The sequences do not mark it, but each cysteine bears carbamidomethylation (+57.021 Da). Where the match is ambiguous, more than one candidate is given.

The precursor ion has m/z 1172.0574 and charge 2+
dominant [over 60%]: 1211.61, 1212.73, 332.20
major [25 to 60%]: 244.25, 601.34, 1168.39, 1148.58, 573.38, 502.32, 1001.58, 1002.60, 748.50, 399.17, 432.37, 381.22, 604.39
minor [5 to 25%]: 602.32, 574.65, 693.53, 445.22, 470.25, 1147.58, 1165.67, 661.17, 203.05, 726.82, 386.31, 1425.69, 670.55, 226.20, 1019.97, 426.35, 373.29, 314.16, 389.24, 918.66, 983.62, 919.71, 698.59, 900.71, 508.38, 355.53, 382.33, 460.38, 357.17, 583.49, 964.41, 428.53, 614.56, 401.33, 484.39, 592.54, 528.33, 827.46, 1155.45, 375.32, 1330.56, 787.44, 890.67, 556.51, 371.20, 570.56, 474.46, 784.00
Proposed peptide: MAELGVFGITIPEEYGGM(+15.99)GMPK, probability 0.50; else MAELGVFGLTIPEEYGGM(+15.99)GMPK, probability 0.50
Observed mass: 2342.100 Da
Matched peaks under the best match: 203.05: b2, 226.20: y2-H2O, 244.25: y2, 314.16: b3-H2O, 332.20: b3, 375.32: y3, 432.37: y4, 445.22: b4, 484.39: b5-H2O, 502.32: b5, 573.38: a6, 601.34: b6, 693.53: y7, 748.50: b7, 787.44: b8-H2O, 918.66: b9, 1001.58: b10-H2O, 1211.61: y11, 1212.73: y11 isotope, 1425.69: y13

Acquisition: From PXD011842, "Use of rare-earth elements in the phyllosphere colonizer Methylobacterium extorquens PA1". The sample material stems from Methylorubrum extorquens PA1. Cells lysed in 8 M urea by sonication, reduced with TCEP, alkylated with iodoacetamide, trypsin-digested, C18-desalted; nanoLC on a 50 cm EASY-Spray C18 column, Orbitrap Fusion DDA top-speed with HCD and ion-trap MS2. The sample: strain: PA1; material: bacterial cells. Digestion: trypsin. The instrument was Orbitrap Fusion, and the fragmentation method was HCD. Fragment masses are of low resolution, good to about 0.5 m/z.